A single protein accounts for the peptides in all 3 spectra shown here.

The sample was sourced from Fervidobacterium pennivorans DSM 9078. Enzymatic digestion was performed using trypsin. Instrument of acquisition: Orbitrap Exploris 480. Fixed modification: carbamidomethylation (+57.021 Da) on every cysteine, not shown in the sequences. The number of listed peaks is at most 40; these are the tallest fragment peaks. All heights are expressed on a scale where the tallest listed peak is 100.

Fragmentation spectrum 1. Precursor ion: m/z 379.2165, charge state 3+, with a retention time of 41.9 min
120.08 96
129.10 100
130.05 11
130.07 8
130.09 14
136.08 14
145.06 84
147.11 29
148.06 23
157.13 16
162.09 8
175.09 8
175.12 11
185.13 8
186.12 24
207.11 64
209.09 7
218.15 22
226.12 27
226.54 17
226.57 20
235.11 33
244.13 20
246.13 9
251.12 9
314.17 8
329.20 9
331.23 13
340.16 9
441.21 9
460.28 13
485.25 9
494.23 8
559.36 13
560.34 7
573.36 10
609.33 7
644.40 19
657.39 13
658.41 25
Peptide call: SFDKVVEIAK (99%)
Labelled peaks: 147.11 y(1); 218.15 y(2); 331.23 y(3); 460.28 y(4); 658.41 y(6); 235.11 b(2); 129.10 y(1)-H2O; 130.09 y(1)-NH3; 207.11 a(2); 314.17 internal EIA; 120.08 F immonium

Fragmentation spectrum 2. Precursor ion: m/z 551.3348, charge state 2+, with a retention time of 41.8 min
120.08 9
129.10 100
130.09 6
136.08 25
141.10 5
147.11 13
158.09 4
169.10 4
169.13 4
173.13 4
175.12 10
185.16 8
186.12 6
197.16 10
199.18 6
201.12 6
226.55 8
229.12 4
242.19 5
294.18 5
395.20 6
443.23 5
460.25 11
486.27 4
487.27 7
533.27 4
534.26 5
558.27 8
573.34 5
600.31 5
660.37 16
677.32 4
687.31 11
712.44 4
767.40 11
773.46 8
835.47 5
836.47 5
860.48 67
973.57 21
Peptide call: KISLSIPSTR (99%)
Labelled peaks: 175.12 y(1); 460.25 y(4); 573.34 y(5); 660.37 y(6); 773.46 y(7); 860.48 y(8); 973.57 y(9); 242.19 b(2); 158.09 y(1)-NH3; 443.23 y(4)-NH3

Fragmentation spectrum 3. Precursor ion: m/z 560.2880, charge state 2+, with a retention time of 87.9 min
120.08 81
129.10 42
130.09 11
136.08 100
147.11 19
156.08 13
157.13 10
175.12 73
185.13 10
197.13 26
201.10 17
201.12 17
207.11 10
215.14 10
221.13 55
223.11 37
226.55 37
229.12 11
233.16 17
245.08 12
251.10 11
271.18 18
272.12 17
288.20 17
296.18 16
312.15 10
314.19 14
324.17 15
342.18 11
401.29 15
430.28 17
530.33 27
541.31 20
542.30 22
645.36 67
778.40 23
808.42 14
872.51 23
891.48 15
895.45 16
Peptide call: (pyro)-QISYDEILR (99%)
Labelled peaks: 175.12 y(1); 288.20 y(2); 401.29 y(3); 530.33 y(4); 645.36 y(5); 808.42 y(6); 895.45 y(7); 312.15 b(3); 271.18 y(2)-NH3; 207.11 b(2)-H2O; 197.13 a(2); 136.08 Y immonium

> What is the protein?
Radical SAM family uncharacterized protein (Ferpe_1088, H9UCF0).

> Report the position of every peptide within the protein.
SFDKVVEIAK (286-295), KISLSIPSTR (334-343), QISYDEILR (381-389).

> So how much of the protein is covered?
The covered part amounts to 29 of 597 residues (5%).